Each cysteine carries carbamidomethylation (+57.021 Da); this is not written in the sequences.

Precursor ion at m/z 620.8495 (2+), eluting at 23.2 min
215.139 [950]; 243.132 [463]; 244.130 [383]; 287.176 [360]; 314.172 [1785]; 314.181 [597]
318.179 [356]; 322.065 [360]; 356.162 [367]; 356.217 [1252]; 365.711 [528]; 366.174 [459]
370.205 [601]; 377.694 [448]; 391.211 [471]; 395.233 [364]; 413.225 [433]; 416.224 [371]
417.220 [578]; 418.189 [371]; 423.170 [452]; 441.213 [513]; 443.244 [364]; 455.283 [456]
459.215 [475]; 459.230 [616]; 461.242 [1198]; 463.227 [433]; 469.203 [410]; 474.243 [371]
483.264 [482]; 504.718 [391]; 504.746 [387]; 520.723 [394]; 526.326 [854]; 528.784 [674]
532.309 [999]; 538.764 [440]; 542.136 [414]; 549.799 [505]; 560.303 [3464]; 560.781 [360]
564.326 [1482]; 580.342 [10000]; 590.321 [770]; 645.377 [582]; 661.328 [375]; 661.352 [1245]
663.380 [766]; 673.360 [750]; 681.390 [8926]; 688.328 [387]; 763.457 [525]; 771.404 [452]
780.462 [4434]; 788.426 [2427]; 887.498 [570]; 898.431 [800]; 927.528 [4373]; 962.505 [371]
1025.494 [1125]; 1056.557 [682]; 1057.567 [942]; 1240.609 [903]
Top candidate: ALEFVTPLTLH
Probability correct: 99%
Other candidates: -
Modified residues: none | Chemical formula: C59H93N13O16 | Calculated monoisotopic mass: 1239.6863 Da | Mass error: -1.5 ppm | Intensity explained: 59% | Bonds covered: 6 of 10 | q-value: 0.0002 | From protein: Phosphopantothenoylcysteine decarboxylase (Amuc_0463, B2UNI9) | Location: 39-49 | Measured neutral mass: 1239.684 Da | Specificity: one end was not made by the enzyme | Stretches of unproven order: A1-L2, P7-L8, T9-H11
Assignments: [(580.34, "y5"), (681.39, "y6"), (780.46, "y7"), (927.53, "y8"), (560.30, "b5"), (314.17, "b3"), (661.35, "b6"), (461.24, "b4"), (532.31, "a5"), (215.14, "int. LT"), (663.38, "y6-H2O"), (1056.56, "y9"), (528.78, "y9++"), (370.21, "y3"), (243.13, "int. LE")]

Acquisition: Sample species: Akkermansia muciniphila ATCC BAA-835. Sample conditions: strain: ATCC BAA-835; treatment: monoculture; medium: BHI base medium; material: cell pellet; time: 24 h. Proteins were cut into peptides with trypsin. Mass spectrometer: timsTOF Pro.